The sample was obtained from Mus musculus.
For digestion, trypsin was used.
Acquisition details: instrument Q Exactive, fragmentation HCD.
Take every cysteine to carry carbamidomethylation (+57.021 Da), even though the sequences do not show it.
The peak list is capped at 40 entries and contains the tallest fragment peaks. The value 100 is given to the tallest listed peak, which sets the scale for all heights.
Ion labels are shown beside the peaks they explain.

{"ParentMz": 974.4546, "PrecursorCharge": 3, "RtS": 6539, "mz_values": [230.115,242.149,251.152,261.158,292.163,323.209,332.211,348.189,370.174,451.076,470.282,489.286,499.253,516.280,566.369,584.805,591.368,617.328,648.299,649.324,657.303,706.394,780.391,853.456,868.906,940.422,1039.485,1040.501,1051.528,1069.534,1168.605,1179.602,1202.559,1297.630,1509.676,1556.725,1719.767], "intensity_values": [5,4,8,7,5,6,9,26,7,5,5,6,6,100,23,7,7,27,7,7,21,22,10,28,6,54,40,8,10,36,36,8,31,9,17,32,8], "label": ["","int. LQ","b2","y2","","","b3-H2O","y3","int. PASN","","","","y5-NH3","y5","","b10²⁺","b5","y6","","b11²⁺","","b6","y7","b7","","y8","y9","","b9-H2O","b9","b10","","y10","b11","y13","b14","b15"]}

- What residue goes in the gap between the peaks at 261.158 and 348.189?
  Delta = 87.031; match: serine (S) (residue mass 87.032).

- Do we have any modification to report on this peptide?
  Modifications to report: none.

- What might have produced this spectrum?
  HLVLQDFSEVEDSGYYVCYTPASNK
Confidence: very high